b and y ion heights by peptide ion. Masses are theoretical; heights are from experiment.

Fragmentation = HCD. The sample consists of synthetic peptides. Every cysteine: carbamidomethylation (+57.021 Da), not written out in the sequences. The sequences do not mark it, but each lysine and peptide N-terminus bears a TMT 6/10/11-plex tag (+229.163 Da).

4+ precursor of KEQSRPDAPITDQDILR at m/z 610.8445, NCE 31
<peaks>
433.92 / 999 b7³⁺
680.70 / 400 b14³⁺
599.67 / 340 b12³⁺
1141.62 / 230 y10
457.60 / 200 b8³⁺
527.64 / 200 b10³⁺
644.37 / 190 y5
860.45 / 190 y7
401.29 / 170 y3
489.95 / 150 b9³⁺
1070.58 / 130 y9
175.12 / 100 y1
561.33 / 100 b11³⁺
759.40 / 90 y6
790.96 / 70 b10²⁺
516.31 / 60 y4
642.35 / 60 b13³⁺
650.37 / 60 b7²⁺
1020.54 / 60 b14²⁺
685.89 / 50 b8²⁺
718.39 / 50 b15³⁺
358.74 / 40 b2²⁺
363.23 / 30 b5³⁺
756.09 / 30 b16³⁺
899.00 / 30 b12²⁺
973.53 / 30 y8
288.20 / 20 y2
294.22 / 20 b1²⁺
430.73 / 20 y7²⁺
841.49 / 20 b11²⁺
862.95 / 20 y15²⁺
422.77 / 10 b3²⁺
571.31 / 10 y10²⁺
927.47 / 10 y16²⁺
</peaks>

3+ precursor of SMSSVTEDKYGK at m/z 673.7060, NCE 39
<peaks>
477.31 / 999 y4²⁺
317.20 / 382 b1
433.30 / 359 y2
596.36 / 292 y3
622.31 / 270 b4
1066.49 / 236 b8
448.24 / 202 b2
721.38 / 180 b5
376.28 / 146 y1
535.27 / 146 b3
534.83 / 135 y5²⁺
649.87 / 123 y7²⁺
822.42 / 112 b6
786.44 / 101 y10²⁺
712.38 / 90 b9²⁺
851.96 / 79 y11²⁺
599.35 / 67 y6²⁺
951.47 / 67 b7
699.41 / 56 y8²⁺
742.92 / 56 y9²⁺
793.91 / 45 b10²⁺
953.62 / 45 y4
1197.69 / 22 y6
1298.74 / 22 y7
1397.80 / 11 y8
</peaks>

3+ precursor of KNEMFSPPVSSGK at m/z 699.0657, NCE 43
<peaks>
415.76 / 999 b3²⁺
607.36 / 749 y4
481.28 / 609 b4²⁺
803.48 / 410 y6
554.81 / 320 b5²⁺
520.33 / 280 y3
433.30 / 260 y2
598.33 / 230 b6²⁺
706.43 / 210 y5
450.77 / 190 y7²⁺
830.51 / 180 b3
376.28 / 150 y1
900.54 / 150 y7
961.55 / 130 b4
587.43 / 100 b1
351.24 / 90 b2²⁺
701.47 / 70 b2
1108.62 / 50 b5
294.22 / 30 b1²⁺
646.86 / 30 b7²⁺
987.57 / 20 y8
1195.65 / 20 b6
</peaks>

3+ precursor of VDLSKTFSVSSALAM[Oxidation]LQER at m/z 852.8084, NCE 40
<peaks>
444.27 / 999 b2
175.12 / 699 y1
840.98 / 569 b12²⁺
668.90 / 490 b8²⁺
805.46 / 390 b11²⁺
897.52 / 320 b13²⁺
329.24 / 310 b1
625.38 / 310 b7²⁺
551.85 / 270 b6²⁺
761.95 / 270 b10²⁺
718.43 / 250 b9²⁺
501.32 / 210 b5²⁺
933.04 / 210 b14²⁺
545.30 / 200 y4
557.35 / 190 b3
644.38 / 160 b4
432.22 / 100 y3
304.16 / 80 y2
1121.56 / 40 y10
1249.76 / 40 b7
1001.64 / 30 b5
692.34 / 20 y5
763.38 / 20 y6
1102.69 / 20 b6
1191.65 / 20 b18²⁺
</peaks>

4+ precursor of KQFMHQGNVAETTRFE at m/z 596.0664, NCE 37
<peaks>
497.30 / 999 b4²⁺
565.83 / 859 b5²⁺
477.26 / 659 b8³⁺
439.25 / 539 b7³⁺
431.78 / 529 b3²⁺
853.41 / 480 y7
420.24 / 380 b6³⁺
782.37 / 330 y6
653.33 / 310 y5
715.39 / 180 b8²⁺
358.25 / 160 b2²⁺
377.56 / 140 b5³⁺
148.06 / 120 y1
510.29 / 100 b9³⁺
629.86 / 90 b6²⁺
658.37 / 90 b7²⁺
294.22 / 70 b1²⁺
295.13 / 70 y2
952.47 / 70 y8
1123.54 / 70 y10
993.60 / 60 b4
451.23 / 50 y3
1066.52 / 50 y9
587.43 / 40 b1
862.56 / 40 b3
226.12 / 20 y3²⁺
533.97 / 20 b10³⁺
764.93 / 10 b9²⁺
</peaks>

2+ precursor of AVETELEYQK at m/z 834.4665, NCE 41
<peaks>
301.21 / 999 b1
759.41 / 639 b5
529.32 / 519 b3
400.28 / 470 b2
376.28 / 380 y1
630.37 / 290 b4
667.40 / 260 y3
1001.54 / 260 b7
872.49 / 250 b6
504.33 / 230 y2
796.44 / 110 y4
909.52 / 90 y5
1164.60 / 50 b8
1139.61 / 40 y7
1038.57 / 30 y6
1268.66 / 20 y8
1292.66 / 20 b9
1367.73 / 20 y9
</peaks>

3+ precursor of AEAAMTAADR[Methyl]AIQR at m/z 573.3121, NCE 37
<peaks>
572.32 / 999 b4
329.21 / 879 y5²⁺
175.12 / 849 y1
703.36 / 440 b5
772.41 / 420 b13²⁺
501.29 / 400 b3
487.30 / 330 y4
709.36 / 290 y13²⁺
430.25 / 230 b2
644.84 / 220 y12²⁺
1061.51 / 200 b9
708.38 / 180 b12²⁺
804.41 / 170 b6
301.21 / 160 b1
651.84 / 140 b11²⁺
416.26 / 110 y3
609.32 / 100 y11²⁺
303.18 / 90 y2
616.32 / 90 b10²⁺
875.45 / 80 b7
657.42 / 60 y5
457.76 / 50 y8²⁺
422.24 / 40 y7²⁺
946.49 / 40 b8
508.29 / 30 y9²⁺
386.72 / 20 y6²⁺
</peaks>

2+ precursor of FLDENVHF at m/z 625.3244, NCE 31
<peaks>
848.44 / 999 b5
947.50 / 779 b6
303.15 / 480 y2
605.35 / 240 b3
734.39 / 210 b4
542.78 / 130 b7²⁺
377.24 / 50 b1
490.32 / 50 b2
645.30 / 30 y5
402.21 / 20 y3
516.26 / 10 y4
</peaks>

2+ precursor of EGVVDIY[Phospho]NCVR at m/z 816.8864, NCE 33
<peaks>
729.40 / 999 b5
904.37 / 649 y6
175.12 / 539 y1
515.30 / 490 b3
359.21 / 460 b1
614.37 / 390 b4
842.48 / 300 b6
1019.40 / 290 y7
1274.56 / 280 y10
416.23 / 220 b2
1118.47 / 210 y8
791.29 / 130 y5
1458.65 / 130 b10
274.19 / 120 y2
1085.51 / 120 b7
1199.55 / 80 b8
1359.59 / 70 b9
548.26 / 60 y4
434.22 / 50 y3
1217.54 / 40 y9
</peaks>